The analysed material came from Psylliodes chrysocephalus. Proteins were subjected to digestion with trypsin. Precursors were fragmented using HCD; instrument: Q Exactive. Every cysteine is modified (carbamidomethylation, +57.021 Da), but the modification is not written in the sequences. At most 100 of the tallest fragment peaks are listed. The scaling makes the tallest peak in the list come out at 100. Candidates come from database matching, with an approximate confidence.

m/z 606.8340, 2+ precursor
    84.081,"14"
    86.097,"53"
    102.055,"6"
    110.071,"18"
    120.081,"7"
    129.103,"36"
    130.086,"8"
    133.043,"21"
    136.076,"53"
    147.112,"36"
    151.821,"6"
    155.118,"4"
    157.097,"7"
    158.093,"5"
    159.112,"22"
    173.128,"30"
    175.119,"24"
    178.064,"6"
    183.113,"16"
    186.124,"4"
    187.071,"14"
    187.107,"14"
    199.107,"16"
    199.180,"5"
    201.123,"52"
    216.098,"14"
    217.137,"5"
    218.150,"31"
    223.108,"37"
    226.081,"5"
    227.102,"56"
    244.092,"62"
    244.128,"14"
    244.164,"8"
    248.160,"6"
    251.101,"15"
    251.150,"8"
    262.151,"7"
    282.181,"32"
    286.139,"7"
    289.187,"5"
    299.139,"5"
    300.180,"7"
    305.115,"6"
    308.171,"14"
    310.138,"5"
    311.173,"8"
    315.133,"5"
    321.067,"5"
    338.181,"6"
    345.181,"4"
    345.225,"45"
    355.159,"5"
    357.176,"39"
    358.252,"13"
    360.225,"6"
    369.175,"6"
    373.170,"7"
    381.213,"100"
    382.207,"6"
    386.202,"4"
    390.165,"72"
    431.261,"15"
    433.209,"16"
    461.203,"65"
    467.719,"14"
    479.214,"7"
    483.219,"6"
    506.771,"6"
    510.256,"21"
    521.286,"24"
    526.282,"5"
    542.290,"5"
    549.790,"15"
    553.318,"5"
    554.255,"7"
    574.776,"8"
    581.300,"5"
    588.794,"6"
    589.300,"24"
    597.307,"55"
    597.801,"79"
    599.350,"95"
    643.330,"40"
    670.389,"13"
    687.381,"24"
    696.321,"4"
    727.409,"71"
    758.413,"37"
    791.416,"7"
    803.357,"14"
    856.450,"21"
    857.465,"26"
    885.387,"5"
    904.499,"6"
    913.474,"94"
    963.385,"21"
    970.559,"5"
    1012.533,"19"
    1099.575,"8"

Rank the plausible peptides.
LSVGEGAPAAAAAK
Chance of being right: 99%
Other candidates: n/a

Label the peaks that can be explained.
- 147.112: y1
- 218.150: y2
- 289.187: y3
- 360.225: y4
- 431.261: y5
- 599.350: y7
- 300.180: y7^2
- 670.389: y8
- 727.409: y9
- 856.450: y10
- 913.474: y11
- 1012.533: y12
- 506.771: y12^2
- 1099.575: y13
- 201.123: b2
- 129.103: y1-H2O
- 130.086: y1-NH3
- 183.113: b2-H2O
- 282.181: b3-H2O
- 173.128: a2
- 226.081: internal GEG-H2O
- 244.092: internal GEG
- 244.128: internal SVG
- 286.139: internal VGE
- 311.173: internal APAA
- 355.159: internal EGAP
- 373.170: internal SVGE
- 382.207: internal PAAAA
- 84.081: imm K-NH3
- 86.097: imm L/I
- 102.055: imm E

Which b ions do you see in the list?
b2.

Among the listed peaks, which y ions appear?
y1, y2, y3, y4, y5, y7, y8, y9, y10, y11, y12 and y13.

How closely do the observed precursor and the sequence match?
The mass error is +2.0 ppm, as the calculated m/z is 606.8328.

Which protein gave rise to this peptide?
Dihydrolipoyllysine-residue succinyltransferase component of 2-oxoglutarate dehydrogenase complex, mitochondrial (PSYICH_LOCUS15619, A0A9P0DBL7), residues 153 to 166.